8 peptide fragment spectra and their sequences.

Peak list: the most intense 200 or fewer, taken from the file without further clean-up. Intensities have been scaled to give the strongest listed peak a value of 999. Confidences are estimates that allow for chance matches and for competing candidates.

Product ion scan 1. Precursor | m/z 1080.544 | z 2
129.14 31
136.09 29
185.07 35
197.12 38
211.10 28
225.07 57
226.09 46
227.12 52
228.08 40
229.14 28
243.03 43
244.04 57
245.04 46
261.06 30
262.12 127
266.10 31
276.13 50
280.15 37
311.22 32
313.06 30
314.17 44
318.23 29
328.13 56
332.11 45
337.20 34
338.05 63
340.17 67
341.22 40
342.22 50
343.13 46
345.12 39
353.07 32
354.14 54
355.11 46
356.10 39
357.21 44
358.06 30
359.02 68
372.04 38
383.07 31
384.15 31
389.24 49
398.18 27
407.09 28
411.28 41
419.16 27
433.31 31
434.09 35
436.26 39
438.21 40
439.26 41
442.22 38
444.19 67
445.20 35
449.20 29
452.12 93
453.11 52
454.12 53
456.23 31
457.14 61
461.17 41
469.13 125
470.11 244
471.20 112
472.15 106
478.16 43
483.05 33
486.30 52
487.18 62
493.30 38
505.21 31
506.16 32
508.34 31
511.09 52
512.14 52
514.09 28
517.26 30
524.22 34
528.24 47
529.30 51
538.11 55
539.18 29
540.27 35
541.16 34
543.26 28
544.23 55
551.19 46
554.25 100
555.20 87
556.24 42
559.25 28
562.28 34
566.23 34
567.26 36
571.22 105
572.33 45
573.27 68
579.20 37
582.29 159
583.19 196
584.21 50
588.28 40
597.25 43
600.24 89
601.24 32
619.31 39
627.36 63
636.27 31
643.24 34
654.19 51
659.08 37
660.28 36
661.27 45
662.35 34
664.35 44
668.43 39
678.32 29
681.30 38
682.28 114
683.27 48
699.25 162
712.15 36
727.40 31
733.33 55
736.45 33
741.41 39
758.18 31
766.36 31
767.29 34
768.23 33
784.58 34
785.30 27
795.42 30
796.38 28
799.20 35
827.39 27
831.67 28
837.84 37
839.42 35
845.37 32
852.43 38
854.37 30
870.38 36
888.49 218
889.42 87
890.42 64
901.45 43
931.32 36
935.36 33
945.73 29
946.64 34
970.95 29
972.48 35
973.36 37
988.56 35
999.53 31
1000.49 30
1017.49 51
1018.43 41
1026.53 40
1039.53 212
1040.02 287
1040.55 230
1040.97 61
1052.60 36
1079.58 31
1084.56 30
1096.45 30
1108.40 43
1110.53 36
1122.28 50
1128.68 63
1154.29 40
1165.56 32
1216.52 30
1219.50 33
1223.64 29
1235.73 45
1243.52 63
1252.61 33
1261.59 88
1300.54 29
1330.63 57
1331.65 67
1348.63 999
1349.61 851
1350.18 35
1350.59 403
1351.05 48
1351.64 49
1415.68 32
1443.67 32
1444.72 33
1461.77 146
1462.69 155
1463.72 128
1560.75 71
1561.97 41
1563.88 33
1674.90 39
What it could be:
- QNEDLVIPSFEPISLTDRS (99%)
PTMs: none
Bonds covered: 11 of 18
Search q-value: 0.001
Order taken from the database: Q1-N2, P8-F10, P12-I13, S14-L15, T16-D17, R18-S19
Peak identities: y2 = 262.12; y4 = 478.16; y6 = 678.32; y8 = 888.49; y9 = 1017.49; y12 = 1348.63; y13 = 1461.77; b2 = 243.03; b3 = 372.04; b4 = 487.18; b5 = 600.24; b6 = 699.25; y4-NH3 = 461.17; y5-H2O = 573.27; y6-NH3 = 661.27; y9-H2O = 999.53; y12-H2O = 1330.63; y12-NH3 = 1331.65; y13-NH3 = 1444.72; b2-H2O = 225.07; b3-H2O = 354.14; b4-H2O = 469.13; b4-NH3 = 470.11; b5-H2O = 582.29; b5-NH3 = 583.19; b6-H2O = 681.30; b6-NH3 = 682.28; b7-NH3 = 795.42; b5-NH3 iso1 = 584.21; b5 iso1 = 601.24; b6-NH3 iso1 = 683.27; y8 iso1 = 889.42; y9 iso1 = 1018.43; y12 iso1 = 1349.61; y13 iso1 = 1462.69

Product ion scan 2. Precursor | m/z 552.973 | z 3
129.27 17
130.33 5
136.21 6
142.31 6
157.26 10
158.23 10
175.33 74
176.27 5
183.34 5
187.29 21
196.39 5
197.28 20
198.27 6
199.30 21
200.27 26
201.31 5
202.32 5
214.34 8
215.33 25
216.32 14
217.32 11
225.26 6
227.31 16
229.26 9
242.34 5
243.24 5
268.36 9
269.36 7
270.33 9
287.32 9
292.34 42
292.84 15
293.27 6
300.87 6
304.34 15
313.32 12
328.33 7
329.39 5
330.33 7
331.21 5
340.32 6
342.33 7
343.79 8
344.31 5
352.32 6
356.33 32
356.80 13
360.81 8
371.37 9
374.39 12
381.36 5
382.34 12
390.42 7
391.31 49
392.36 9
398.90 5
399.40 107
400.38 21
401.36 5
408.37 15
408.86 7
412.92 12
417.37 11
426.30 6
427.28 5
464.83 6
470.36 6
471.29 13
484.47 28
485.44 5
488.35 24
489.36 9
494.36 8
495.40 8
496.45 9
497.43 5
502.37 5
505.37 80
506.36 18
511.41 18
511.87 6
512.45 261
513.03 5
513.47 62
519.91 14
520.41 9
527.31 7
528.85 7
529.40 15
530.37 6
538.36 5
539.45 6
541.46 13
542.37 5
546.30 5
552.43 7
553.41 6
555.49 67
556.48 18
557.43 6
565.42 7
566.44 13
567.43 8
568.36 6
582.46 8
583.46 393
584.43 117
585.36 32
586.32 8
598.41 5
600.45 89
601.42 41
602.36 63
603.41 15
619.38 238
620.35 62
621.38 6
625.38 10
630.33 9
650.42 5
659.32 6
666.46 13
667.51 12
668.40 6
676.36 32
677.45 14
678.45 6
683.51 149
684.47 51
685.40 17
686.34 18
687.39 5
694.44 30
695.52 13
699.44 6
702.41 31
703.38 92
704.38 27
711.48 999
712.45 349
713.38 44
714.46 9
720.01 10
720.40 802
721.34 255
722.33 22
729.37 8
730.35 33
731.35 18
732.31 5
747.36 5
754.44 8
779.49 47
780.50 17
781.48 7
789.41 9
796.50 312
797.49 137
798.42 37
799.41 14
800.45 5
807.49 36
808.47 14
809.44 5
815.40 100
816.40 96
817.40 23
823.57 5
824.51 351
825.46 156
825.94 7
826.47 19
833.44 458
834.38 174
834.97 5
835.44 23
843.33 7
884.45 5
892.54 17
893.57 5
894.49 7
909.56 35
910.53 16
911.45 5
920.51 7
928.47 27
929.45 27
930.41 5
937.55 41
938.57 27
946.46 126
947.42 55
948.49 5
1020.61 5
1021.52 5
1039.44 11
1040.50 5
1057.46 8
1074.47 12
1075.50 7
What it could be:
- RLEIAQILTNNSER (99%)
PTMs: none
Bonds covered: 10 of 13
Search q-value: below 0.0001
Order taken from the database: R1-E3, S12-E13
Peak identities: y1 = 175.33; y3 = 391.31; y4 = 505.37; y5 = 619.38; y6 = 720.40; y7 = 833.44; y8 = 946.46; b3 = 399.40; b3(2+) = 200.27; b4 = 512.45; b5 = 583.46; b5(2+) = 292.34; b6 = 711.48; b6(2+) = 356.33; b7 = 824.51; b8 = 937.55; y4-NH3 = 488.35; y5-NH3 = 602.36; y6-H2O = 702.41; y6-NH3 = 703.38; a5 = 555.49; a6 = 683.51; y3 iso1 = 392.36; b3 iso1 = 400.38; y4-NH3 iso1 = 489.36; y4 iso1 = 506.36; b5 iso1 = 584.43; y5-NH3 iso1 = 603.41; y5 iso1 = 620.35; y6-NH3 iso1 = 704.38; b6 iso1 = 712.45; y6 iso1 = 721.34; b7 iso1 = 825.46; y7 iso1 = 834.38; b8 iso1 = 938.57; y8 iso1 = 947.42

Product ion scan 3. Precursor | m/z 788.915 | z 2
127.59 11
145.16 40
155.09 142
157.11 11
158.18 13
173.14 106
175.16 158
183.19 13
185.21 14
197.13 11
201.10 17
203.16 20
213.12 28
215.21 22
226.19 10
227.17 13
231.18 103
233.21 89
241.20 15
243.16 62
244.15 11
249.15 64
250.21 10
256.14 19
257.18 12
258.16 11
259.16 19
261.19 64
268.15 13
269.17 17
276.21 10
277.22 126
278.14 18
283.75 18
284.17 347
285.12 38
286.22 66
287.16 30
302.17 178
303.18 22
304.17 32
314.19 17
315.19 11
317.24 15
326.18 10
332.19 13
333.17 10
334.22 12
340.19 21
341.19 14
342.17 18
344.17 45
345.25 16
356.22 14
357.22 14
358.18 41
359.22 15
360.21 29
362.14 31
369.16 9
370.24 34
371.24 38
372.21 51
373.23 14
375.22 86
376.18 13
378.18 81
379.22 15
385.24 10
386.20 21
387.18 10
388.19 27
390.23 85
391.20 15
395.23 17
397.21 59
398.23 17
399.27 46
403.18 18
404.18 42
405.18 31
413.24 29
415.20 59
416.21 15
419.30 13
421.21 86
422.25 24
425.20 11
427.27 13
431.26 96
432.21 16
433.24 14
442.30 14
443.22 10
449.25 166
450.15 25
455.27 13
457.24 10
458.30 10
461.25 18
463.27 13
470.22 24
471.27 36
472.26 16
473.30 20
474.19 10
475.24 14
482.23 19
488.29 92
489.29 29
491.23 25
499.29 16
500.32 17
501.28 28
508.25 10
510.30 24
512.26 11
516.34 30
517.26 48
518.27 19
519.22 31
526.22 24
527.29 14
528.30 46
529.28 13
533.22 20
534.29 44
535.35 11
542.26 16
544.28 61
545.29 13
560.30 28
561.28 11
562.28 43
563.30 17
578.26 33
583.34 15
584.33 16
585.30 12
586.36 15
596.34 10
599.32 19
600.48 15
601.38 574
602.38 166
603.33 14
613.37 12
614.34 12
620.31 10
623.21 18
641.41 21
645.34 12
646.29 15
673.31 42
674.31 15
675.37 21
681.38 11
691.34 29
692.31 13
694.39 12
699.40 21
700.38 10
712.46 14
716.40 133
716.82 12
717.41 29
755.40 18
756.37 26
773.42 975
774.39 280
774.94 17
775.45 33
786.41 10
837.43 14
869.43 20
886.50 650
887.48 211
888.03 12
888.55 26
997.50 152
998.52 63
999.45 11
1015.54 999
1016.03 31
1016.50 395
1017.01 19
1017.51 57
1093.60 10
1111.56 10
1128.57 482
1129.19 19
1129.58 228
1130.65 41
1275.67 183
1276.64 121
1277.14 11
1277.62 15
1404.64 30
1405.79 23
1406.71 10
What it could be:
- ATEFIEIGDIIAER (99%)
PTMs: none
Bonds covered: 12 of 13
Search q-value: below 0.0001
Order taken from the database: A1-T2
Peak identities: y1 = 175.16; y2 = 304.17; y3 = 375.22; y4 = 488.29; y5 = 601.38; y6 = 716.40; y7 = 773.42; y8 = 886.50; y9 = 1015.54; y10 = 1128.57; y11 = 1275.67; b2 = 173.14; b3 = 302.17; b4 = 449.25; b5 = 562.28; b6 = 691.34; y2-H2O = 286.22; y3-NH3 = 358.18; y4-H2O = 470.22; y4-NH3 = 471.27; y6-NH3 = 699.40; y7-NH3 = 756.37; y7-H2O(2+) = 378.18; y8-NH3 = 869.43; y9-H2O = 997.50; b2-H2O = 155.09; b3-H2O = 284.17; b4-H2O = 431.26; b5-H2O = 544.28; b6-H2O = 673.31; a2 = 145.16; a4 = 421.21; a5 = 534.29; y3 iso1 = 376.18; b4-H2O iso1 = 432.21; b4 iso1 = 450.15; y4 iso1 = 489.29; b5-H2O iso1 = 545.29; b5 iso1 = 563.30; y5 iso1 = 602.38; b6-H2O iso1 = 674.31; b6 iso1 = 692.31; y6-NH3 iso1 = 700.38; y7 iso1 = 774.39; y8 iso1 = 887.48; y11 iso1 = 1276.64

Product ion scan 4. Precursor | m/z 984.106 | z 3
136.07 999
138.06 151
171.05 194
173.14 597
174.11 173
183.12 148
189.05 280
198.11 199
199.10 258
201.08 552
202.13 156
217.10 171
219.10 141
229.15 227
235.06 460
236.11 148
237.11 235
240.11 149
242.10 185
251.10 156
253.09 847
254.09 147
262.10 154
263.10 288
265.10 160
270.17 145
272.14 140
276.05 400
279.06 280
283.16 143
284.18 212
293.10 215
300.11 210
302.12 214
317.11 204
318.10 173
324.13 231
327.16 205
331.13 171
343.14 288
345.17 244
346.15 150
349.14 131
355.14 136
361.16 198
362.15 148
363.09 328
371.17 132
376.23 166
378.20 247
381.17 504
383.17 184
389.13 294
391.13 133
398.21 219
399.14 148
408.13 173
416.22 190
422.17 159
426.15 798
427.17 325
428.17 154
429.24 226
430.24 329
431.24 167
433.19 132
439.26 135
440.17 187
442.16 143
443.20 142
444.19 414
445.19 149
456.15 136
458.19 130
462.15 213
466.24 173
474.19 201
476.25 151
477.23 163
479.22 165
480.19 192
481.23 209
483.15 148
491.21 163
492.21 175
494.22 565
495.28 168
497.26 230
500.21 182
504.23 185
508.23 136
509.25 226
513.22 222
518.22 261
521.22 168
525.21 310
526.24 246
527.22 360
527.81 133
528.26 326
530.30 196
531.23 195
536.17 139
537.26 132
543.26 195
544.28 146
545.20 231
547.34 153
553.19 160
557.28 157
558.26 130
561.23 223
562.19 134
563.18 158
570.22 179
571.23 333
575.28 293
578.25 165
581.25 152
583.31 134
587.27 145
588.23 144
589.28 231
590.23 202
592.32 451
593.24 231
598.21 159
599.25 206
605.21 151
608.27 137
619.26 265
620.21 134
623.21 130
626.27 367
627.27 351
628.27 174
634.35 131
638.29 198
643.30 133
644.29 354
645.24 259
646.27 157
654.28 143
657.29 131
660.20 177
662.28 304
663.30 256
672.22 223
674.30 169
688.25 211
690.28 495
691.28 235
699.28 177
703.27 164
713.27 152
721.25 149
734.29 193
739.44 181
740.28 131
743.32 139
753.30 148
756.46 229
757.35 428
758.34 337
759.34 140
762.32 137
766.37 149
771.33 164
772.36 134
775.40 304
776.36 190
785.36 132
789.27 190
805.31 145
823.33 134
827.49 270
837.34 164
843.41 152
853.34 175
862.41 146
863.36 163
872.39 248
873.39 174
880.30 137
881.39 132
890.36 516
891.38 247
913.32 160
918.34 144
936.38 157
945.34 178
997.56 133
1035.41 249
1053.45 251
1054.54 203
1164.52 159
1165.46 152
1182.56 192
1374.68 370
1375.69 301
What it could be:
- TVTC(cam)SLLDYEAGSEAATYFDYVIGAM(ox)S (99%)
PTMs: carbamidomethylation on C4 and oxidation on M26
Bonds covered: 14 of 26
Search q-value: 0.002
Order taken from the database: T1-V2, S5-L6, A11-S13, E14-Y21, M26-S27
Peak identities: y2 = 253.09; y3 = 324.13; y4 = 381.17; y5 = 494.22; y6 = 593.24; b2 = 201.08; b3 = 302.12; b4 = 462.15; b6 = 662.28; b7 = 775.40; b8 = 890.36; b9 = 1053.45; b10 = 1182.56; b13(2+) = 699.28; y5-H2O = 476.25; y6-H2O = 575.28; b2-H2O = 183.12; b3-H2O = 284.18; b4-H2O = 444.19; b6-H2O = 644.29; b7-H2O = 757.35; b8-H2O = 872.39; b13-H2O(2+) = 690.28; a2 = 173.14; Y immonium = 136.07; b4-H2O iso1 = 445.19; y5 iso1 = 495.28; b7 iso1 = 776.36; b8-H2O iso1 = 873.39; b8 iso1 = 891.38; b9 iso1 = 1054.54

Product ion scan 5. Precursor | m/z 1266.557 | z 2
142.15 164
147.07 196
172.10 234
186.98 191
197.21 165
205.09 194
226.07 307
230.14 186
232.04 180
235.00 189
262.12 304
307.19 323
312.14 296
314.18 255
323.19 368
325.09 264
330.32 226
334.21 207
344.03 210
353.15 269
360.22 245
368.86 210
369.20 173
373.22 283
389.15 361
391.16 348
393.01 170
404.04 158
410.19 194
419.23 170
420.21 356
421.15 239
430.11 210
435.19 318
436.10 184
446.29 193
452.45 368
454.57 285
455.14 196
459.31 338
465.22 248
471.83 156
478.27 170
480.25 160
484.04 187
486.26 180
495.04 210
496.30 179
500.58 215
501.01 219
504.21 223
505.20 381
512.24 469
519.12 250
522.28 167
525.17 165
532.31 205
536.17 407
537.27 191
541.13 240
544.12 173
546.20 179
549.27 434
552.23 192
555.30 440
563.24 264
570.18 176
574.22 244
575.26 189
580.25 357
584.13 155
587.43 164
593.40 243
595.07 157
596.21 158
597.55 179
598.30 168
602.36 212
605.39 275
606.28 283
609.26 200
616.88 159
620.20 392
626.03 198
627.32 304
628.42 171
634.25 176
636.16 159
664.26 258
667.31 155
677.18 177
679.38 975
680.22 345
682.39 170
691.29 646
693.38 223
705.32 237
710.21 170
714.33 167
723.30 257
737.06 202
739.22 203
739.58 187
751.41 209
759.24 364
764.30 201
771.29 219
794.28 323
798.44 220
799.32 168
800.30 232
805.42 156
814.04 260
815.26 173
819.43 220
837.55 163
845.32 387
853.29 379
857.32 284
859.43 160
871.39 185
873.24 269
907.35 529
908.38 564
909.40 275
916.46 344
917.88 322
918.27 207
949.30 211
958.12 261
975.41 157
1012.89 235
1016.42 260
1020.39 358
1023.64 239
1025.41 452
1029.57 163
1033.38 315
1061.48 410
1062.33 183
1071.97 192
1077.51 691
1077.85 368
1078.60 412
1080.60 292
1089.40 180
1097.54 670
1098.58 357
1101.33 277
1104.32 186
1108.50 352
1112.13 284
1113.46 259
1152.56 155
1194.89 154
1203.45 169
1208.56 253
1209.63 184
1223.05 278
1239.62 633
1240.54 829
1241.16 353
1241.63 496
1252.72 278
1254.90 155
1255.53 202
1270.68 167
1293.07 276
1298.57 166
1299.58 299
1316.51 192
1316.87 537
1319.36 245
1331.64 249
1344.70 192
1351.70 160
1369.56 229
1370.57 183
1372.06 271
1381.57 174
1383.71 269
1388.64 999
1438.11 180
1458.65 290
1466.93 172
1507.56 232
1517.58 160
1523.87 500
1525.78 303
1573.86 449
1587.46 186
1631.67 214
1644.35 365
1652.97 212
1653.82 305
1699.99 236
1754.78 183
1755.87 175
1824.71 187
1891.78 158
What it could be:
- DFFM(ox)SATEAM(ox)EYGIIDQVYNR (90%)
PTMs: oxidation on M4 and oxidation on M10
Bonds covered: 9 of 20
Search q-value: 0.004
Order taken from the database: D1-F3, M4-A9, Q17-R21
Peak identities: y5 = 679.38; y6 = 794.28; y7 = 907.35; y8 = 1020.39; y9 = 1077.51; y10 = 1240.54; y11 = 1369.56; b3 = 410.19; b9 = 1016.42; b5-H2O = 626.03; a2 = 235.00; y5 iso1 = 680.22; y11 iso1 = 1370.57

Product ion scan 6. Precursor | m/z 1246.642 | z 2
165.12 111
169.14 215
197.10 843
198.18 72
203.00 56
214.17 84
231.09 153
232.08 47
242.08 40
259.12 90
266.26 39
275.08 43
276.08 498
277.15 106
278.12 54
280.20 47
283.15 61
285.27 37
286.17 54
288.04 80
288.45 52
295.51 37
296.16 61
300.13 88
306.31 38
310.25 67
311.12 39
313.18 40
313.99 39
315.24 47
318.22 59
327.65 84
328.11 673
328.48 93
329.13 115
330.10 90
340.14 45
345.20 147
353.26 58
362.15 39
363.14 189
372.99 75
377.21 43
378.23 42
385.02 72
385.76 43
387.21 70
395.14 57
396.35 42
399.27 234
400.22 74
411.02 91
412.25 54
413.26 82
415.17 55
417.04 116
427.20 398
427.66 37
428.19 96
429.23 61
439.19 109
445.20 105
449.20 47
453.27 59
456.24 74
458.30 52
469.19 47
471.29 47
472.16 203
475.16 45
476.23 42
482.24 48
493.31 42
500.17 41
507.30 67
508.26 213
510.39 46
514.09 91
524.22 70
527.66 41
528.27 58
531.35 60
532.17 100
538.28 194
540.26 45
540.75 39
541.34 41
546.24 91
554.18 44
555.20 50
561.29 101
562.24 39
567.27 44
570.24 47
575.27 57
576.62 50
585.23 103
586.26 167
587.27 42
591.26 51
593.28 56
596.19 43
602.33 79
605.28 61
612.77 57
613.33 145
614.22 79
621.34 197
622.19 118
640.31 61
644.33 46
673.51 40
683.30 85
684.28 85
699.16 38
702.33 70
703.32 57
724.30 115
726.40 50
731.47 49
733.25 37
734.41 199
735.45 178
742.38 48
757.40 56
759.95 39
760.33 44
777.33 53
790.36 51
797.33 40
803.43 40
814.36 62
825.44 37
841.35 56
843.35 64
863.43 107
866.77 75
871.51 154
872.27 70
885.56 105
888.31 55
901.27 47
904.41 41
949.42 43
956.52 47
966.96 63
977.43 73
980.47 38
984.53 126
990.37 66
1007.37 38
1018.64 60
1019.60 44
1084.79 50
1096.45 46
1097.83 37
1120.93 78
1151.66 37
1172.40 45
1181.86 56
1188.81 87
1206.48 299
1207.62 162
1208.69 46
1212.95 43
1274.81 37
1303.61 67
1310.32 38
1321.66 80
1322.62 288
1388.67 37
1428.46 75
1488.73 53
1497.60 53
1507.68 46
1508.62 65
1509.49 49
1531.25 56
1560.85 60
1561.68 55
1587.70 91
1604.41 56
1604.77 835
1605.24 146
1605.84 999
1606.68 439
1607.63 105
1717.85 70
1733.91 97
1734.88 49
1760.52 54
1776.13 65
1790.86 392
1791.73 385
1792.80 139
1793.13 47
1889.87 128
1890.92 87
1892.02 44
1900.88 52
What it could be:
- FQPVMVGEPSVDETIEILYGLR (99%)
PTMs: none
Bonds covered: 14 of 21
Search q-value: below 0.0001
Order taken from the database: F1-Q2, P3-V4, S10-V11, E13-I15, Y19-G20, L21-R22
Peak identities: y2 = 288.04; y4 = 508.26; y5 = 621.34; y6 = 734.41; y7 = 863.43; y10 = 1206.48; y11 = 1321.66; y13 = 1507.68; y14 = 1604.77; y15 = 1733.91; y16 = 1790.86; y17 = 1889.87; b2 = 276.08; b4 = 472.16; b6 = 702.33; b8 = 888.31; y3-NH3 = 328.11; y11-H2O = 1303.61; y14-NH3 = 1587.70; b2-NH3 = 259.12; b5-H2O = 585.23; b5-NH3 = 586.26; b6-H2O = 684.28; b7-NH3 = 742.38; b8-NH3 = 871.51; a5 = 575.27; y3 or a3 = 345.20; b5-NH3 iso1 = 587.27; y10 iso1 = 1207.62; y15 iso1 = 1734.88; y16 iso1 = 1791.73; y17 iso1 = 1890.92

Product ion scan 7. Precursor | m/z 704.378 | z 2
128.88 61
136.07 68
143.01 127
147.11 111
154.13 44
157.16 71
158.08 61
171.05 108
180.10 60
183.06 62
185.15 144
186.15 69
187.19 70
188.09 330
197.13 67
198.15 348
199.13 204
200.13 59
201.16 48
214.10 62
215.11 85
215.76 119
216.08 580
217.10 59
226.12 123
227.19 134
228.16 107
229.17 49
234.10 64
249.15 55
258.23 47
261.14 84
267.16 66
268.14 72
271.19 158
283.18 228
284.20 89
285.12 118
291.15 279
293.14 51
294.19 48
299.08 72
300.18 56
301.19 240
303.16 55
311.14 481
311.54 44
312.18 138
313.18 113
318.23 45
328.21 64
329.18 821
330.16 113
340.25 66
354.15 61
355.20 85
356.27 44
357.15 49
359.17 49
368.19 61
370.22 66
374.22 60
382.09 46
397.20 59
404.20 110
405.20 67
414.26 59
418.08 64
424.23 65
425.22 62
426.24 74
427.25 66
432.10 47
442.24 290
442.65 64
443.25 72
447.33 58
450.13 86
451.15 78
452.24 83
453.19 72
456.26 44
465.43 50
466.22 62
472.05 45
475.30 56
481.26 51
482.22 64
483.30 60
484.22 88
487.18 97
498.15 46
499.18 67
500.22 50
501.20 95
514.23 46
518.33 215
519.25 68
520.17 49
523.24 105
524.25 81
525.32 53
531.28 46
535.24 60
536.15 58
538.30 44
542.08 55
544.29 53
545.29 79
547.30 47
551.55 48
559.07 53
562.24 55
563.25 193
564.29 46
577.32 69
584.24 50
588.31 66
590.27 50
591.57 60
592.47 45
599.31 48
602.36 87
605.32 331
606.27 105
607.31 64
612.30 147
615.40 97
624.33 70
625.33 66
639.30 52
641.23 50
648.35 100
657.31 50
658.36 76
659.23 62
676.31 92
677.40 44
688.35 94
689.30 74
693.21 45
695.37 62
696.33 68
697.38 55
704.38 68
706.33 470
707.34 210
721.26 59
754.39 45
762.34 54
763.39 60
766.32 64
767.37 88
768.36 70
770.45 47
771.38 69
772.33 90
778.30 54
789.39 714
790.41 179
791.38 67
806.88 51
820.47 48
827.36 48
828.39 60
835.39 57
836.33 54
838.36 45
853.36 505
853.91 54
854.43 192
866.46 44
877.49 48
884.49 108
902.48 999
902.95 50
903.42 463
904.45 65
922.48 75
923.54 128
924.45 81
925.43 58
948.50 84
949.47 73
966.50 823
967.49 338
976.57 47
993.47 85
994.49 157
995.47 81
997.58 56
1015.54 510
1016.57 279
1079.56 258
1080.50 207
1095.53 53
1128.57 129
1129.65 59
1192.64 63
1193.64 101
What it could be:
- NTLIIM(ox)TSNIGSK (99%)
PTMs: oxidation on M6
Bonds covered: 10 of 12
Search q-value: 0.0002
Order taken from the database: N1-T2, M6-T7
Peak identities: y1 = 147.11; y2 = 234.10; y3 = 291.15; y4 = 404.20; y5 = 518.33; y6 = 605.32; y8 = 853.36; y9 = 966.50; y10 = 1079.56; y11 = 1192.64; b2 = 216.08; b3 = 329.18; b4 = 442.24; y7-H2O = 688.35; y8-H2O = 835.39; y9-H2O = 948.50; b2-H2O = 198.15; b3-H2O = 311.14; b4-H2O = 424.23; b5-NH3 = 538.30; a2 = 188.09; a3 = 301.19; a4 = 414.26; y5 iso1 = 519.25; y6 iso1 = 606.27; y9 iso1 = 967.49; y10 iso1 = 1080.50

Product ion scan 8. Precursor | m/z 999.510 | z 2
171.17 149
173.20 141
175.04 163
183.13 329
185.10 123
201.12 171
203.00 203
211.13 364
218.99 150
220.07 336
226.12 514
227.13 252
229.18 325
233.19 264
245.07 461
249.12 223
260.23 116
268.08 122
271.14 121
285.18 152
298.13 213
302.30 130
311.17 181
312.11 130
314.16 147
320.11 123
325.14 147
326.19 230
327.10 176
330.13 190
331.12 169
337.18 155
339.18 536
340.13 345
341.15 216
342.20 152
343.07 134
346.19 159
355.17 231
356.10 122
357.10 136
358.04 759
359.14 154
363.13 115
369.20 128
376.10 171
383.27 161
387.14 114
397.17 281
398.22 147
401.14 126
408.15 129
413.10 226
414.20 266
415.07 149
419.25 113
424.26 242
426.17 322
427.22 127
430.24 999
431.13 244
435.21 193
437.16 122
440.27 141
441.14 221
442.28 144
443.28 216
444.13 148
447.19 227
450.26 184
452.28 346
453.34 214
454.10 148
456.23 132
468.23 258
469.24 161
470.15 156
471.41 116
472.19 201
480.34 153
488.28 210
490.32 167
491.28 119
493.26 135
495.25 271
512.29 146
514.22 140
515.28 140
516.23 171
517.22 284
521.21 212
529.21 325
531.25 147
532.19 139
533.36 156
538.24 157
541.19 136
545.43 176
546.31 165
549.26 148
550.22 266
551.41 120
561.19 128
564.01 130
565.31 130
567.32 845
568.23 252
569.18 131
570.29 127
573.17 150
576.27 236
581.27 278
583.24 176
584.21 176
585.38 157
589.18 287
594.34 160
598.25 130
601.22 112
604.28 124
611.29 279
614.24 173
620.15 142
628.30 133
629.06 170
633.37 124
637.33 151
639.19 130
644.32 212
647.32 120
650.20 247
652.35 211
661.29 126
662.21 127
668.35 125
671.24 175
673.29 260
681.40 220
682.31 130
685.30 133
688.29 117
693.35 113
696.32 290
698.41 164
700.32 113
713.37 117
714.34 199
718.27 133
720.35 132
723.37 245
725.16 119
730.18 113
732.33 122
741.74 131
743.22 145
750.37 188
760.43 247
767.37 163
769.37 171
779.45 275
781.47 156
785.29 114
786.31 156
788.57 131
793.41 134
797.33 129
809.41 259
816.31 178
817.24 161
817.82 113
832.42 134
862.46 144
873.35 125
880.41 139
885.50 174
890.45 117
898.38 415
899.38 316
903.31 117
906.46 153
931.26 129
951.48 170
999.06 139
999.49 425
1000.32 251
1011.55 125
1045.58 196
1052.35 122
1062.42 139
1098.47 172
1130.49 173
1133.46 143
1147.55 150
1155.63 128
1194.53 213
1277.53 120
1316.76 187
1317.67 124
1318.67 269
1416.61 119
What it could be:
- EDLIPQILDMAEISPISN (90%)
PTMs: none
Bonds covered: 8 of 17
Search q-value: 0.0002
Order taken from the database: E1-D2, I4-P5, L8-I13, P15-I16, S17-N18
Peak identities: y2 = 220.07; y4 = 430.24; y5 = 517.22; b2 = 245.07; b3 = 358.04; b5 = 568.23; b6 = 696.32; b7 = 809.41; b5-H2O = 550.22; a3 = 330.13; a6 = 668.35; a7 = 781.47; b3 iso1 = 359.14; y4 iso1 = 431.13; b5-H2O iso1 = 551.41

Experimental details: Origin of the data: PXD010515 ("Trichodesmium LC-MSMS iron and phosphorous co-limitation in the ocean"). The sample comes from Trichodesmium erythraeum IMS101. Sample details: strain: IMS101. Digested with trypsin. Mass spectrometer: Orbitrap Fusion. Fragment masses are of low resolution, good to about 0.5 m/z.